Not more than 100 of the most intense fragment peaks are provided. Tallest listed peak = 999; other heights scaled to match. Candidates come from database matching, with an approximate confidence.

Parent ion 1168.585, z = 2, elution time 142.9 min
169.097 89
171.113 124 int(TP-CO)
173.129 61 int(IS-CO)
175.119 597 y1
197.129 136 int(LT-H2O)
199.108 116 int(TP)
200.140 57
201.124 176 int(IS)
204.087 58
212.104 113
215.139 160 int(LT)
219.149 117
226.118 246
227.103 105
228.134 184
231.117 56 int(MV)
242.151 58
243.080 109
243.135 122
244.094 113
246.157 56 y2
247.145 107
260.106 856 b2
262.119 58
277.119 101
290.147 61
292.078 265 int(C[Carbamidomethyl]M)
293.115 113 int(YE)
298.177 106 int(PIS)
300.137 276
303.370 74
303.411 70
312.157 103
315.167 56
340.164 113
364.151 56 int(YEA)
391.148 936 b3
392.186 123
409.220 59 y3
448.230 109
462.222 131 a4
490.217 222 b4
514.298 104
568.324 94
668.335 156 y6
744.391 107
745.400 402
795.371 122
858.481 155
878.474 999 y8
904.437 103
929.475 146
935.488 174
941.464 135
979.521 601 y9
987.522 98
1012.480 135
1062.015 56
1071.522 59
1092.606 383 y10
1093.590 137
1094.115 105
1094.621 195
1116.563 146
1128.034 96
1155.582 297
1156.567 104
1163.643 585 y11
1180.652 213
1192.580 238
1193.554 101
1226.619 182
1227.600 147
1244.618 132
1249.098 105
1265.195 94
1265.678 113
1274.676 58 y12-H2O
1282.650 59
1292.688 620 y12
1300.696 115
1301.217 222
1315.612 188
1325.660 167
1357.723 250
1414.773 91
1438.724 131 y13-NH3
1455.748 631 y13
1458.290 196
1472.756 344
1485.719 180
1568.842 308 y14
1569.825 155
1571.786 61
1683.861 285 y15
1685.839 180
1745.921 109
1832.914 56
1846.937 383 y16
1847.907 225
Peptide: VC[Carbamidomethyl]MVYDLYEALTPISTAYAR [0.99]
Modifications: carbamidomethylation on C2; Chemical formula: C105H162N24O32S2; Theoretical neutral mass: 2335.1228 Da; Explained intensity: 50%; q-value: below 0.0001; Species: Felis catus; Precursor neutral mass: 2335.155 Da
Likely interfering peptide: VFEEFNVDLQEELPSLWSR/2 at m/z 1169.07, with b2 247.145, y3 448.230, y6 745.400, y7 858.481, y8 987.522, y9 1116.563, y15 1832.914

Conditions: The origin of the sample is Felis catus. Sample conditions: material: brain tissue; health: healthy. Protein cleavage by trypsin. Fragmentation was carried out by HCD, with Q Exactive HF as the instrument.